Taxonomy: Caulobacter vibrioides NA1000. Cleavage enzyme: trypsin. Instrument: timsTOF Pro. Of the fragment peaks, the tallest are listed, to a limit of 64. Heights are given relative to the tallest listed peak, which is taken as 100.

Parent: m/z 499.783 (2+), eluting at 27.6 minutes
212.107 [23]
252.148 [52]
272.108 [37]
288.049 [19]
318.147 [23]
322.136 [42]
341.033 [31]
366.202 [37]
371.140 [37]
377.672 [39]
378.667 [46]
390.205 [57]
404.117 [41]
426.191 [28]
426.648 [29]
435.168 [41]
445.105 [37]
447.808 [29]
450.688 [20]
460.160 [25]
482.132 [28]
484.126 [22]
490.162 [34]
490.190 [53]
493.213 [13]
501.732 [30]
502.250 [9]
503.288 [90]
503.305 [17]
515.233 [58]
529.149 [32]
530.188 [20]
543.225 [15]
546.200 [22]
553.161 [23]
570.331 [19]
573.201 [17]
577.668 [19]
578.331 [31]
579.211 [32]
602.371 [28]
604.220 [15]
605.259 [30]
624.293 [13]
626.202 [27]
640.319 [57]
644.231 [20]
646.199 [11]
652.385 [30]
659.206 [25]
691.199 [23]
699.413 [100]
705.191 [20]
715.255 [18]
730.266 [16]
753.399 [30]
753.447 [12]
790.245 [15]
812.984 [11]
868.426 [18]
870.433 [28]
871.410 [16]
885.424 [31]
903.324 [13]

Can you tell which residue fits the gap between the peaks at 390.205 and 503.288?
The difference is 113.083, which corresponds to leucine or isoleucine (L/I), residue mass 113.084.

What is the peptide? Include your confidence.
GLEPVLSGAR
Confidence: 0.95

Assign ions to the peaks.
mz,ion
699.41,y(7)
503.29,y(5)
390.21,y(4)
252.15,y(5)²⁺
753.40,b(8)
602.37,y(6)

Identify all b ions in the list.
b8.